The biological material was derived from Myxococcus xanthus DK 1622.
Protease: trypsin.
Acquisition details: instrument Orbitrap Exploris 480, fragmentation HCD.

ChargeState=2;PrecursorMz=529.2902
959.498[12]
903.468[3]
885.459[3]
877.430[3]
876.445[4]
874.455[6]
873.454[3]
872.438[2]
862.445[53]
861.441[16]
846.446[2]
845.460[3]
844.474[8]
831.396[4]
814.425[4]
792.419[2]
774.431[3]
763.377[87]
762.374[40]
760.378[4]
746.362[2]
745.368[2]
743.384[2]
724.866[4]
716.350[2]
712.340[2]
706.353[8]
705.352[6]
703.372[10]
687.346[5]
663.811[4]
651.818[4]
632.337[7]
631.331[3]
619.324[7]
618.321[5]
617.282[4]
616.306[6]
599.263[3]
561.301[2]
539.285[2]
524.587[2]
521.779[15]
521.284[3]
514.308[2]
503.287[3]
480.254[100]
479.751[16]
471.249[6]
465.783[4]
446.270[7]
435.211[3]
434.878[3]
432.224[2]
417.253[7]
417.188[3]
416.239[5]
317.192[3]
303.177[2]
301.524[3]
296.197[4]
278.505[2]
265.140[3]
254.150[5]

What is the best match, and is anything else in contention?
VPVGSGDLASR - probable, 90%

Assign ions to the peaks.
446.27 y4 | 561.30 y5 | 618.32 y6 | 705.35 y7 | 762.37 y8 | 861.44 y9 | 479.75 y10²⁺ | 296.20 b3 | 687.35 y7-H2O

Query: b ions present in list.
b3.

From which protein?
Glycosyl transferase, group 1 (MXAN_2992, Q1D822), residues 23 to 33.

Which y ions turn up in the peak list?
y4, y5, y6, y7, y8, y9 and y10.